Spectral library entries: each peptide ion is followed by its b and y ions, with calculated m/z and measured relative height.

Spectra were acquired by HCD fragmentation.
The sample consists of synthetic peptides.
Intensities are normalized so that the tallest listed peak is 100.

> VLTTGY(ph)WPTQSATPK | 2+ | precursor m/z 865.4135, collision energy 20
147.11;4 = y1
213.16;11 = b2
244.17;18 = y2
314.21;11 = b3
345.21;11 = y3
415.26;5 = b4
416.25;2 = y4
472.28;6 = b5
503.28;10 = y5
631.34;2 = y6
658.29;5 = y11^2+
708.81;44 = y12^2+
715.31;21 = b6
732.39;2 = y7
759.34;100 = y13^2+
815.88;12 = y14^2+
829.44;58 = y8
901.39;22 = b7
1015.52;40 = y9
1227.54;6 = b10
1258.55;15 = y10
1315.57;28 = y11
1385.61;4 = b12
1416.62;15 = y12
1486.66;9 = b13
1517.67;10 = y13

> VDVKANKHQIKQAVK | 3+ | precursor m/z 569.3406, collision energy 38
147.11;100 = y1
215.10;51 = b2
246.18;13 = y2
317.22;21 = y3
445.28;13 = y4
476.29;22 = y8^2+
573.37;18 = y5
597.36;22 = y10^2+
632.88;63 = y11^2+
686.46;21 = y6
696.93;62 = y12^2+
730.92;12 = b13^2+
803.97;16 = y14^2+
814.51;22 = y7
951.57;26 = y8

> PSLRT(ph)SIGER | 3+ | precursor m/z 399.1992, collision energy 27
175.12;11 = y1
185.09;5 = b2
227.64;6 = b4^2+
304.16;2 = y2
318.15;8 = b5^2+
361.18;28 = y3
449.71;4 = y7^2+
474.27;6 = y4
506.25;20 = y8^2+
511.24;1 = b9^2+
549.77;100 = y9^2+
561.30;15 = y5

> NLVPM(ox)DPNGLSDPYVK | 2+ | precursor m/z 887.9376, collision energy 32
147.11;9 = y1
228.13;100 = b2
246.18;11 = y2
327.20;67 = b3
409.24;3 = y3
506.30;89 = y4
545.28;6 = y10^2+
602.80;2 = y11^2+
621.32;7 = y5
708.36;12 = y6
724.84;60 = y13^2+
774.37;4 = y14^2+
821.44;3 = y7
878.46;14 = y8
992.50;4 = y9
1089.56;71 = y10
1204.58;18 = y11
1351.62;5 = y12
1448.67;46 = y13
1547.74;2 = y14

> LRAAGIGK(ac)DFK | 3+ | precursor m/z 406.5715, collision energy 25
147.11;4 = y1
235.15;2 = b5^2+
270.19;1 = b2
290.16;4 = y4^2+
294.18;19 = y2
318.67;13 = y5^2+
341.23;1 = b3
375.21;2 = y6^2+
409.21;14 = y3
412.27;5 = b4
469.29;100 = b5
552.81;2 = y10^2+
579.31;11 = y4
582.37;16 = b6
636.34;94 = y5
639.39;2 = b7
749.42;2 = y6
806.44;2 = y7

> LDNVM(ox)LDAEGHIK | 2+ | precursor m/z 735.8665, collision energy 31
147.11;16 = y1
229.12;37 = b2
260.20;18 = y2
343.16;89 = b3
397.26;10 = y3
442.23;21 = b4
454.28;41 = y4
515.26;15 = y9^2+
564.79;11 = y10^2+
583.32;14 = y5
589.27;17 = b5
606.27;3 = b11^2+
621.81;12 = y11^2+
654.36;43 = y6
679.32;5 = y12^2+
702.35;4 = b6
769.38;79 = y7
882.47;97 = y8
1029.50;100 = y9
1128.57;18 = y10
1211.54;5 = b11
1242.61;9 = y11
1357.64;7 = y12

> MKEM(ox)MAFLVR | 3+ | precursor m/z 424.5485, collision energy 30
175.12;36 = y1
260.14;2 = b2
267.67;2 = y4^2+
274.19;36 = y2
334.13;4 = b5^2+
369.65;1 = b6^2+
387.27;100 = y3
389.19;8 = b3
534.34;64 = y4
536.22;2 = b4
570.80;24 = y9^2+
605.38;58 = y5
667.26;4 = b5
738.30;10 = b6
883.45;7 = y7
885.37;2 = b7
1012.50;5 = y8

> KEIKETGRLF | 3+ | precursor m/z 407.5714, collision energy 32
166.09;15 = y1
258.14;6 = b2
279.17;4 = y2
297.17;10 = y5^2+
371.23;14 = b3
425.74;21 = y7^2+
435.27;3 = y3
471.77;1 = b8^2+
492.29;57 = y4
499.32;2 = b4
546.81;5 = y9^2+
593.34;100 = y5
722.38;65 = y6
850.48;22 = y7

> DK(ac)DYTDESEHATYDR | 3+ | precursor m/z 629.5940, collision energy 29
175.12;25 = y1
286.14;44 = b2
381.68;11 = y6^2+
401.17;33 = b3
453.21;12 = y3
489.72;9 = y8^2+
554.26;31 = y4
611.75;18 = y10^2+
625.29;29 = y5
662.28;61 = y11^2+
743.81;54 = y12^2+
762.35;20 = y6
801.32;100 = y13^2+
891.40;19 = y7
978.43;14 = y8
1107.47;5 = y9
1222.50;11 = y10
1323.54;5 = y11